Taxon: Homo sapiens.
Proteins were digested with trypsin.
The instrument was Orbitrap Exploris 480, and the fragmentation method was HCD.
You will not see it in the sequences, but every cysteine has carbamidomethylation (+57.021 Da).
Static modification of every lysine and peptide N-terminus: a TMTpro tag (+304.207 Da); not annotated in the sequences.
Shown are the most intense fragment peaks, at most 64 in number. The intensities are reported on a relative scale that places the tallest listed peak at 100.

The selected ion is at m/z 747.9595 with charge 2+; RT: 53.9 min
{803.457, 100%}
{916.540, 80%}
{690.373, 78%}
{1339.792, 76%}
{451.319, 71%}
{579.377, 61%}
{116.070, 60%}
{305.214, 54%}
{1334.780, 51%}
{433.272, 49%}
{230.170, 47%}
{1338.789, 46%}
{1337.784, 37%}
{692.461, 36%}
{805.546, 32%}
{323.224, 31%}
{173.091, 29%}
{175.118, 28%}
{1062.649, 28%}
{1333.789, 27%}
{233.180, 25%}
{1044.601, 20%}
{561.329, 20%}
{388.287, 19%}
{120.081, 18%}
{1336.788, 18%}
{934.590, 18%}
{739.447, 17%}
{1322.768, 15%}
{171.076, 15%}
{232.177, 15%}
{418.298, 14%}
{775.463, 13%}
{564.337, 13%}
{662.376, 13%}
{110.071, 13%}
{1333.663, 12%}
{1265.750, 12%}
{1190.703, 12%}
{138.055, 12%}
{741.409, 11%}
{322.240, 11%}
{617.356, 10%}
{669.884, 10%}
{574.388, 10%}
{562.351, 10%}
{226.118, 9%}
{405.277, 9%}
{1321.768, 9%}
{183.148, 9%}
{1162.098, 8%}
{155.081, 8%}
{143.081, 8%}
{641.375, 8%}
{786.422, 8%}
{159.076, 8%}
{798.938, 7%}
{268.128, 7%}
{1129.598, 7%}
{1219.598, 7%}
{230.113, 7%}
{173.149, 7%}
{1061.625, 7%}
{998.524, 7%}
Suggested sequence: QQELIQK (firm, 99%)
Molecular formula: C54[13C]14H117N13[15N]4O19
Mass error: -1.2 ppm
Share of listed intensity explained: 46%
Backbone bonds with an ion: 6 of 6
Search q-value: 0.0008
Protein match: ATP-dependent DNA helicase Q1 (RECQL, P46063)
Species: Homo sapiens
Precursor neutral mass: 1493.904 Da
Order not shown by the fragments: none
Peaks accounted for: cleaved tag 305.214; a1 405.277; b1 433.272; y1 451.319; b2 561.329; y2-NH3 562.351; y2 579.377; a3 662.376; b3 690.373; y3 692.461; prec-NH3++ 739.447; a4 775.463; b4 803.457; y4 805.546; b5 916.540; y5 934.590; b6 1044.601; y6 1062.649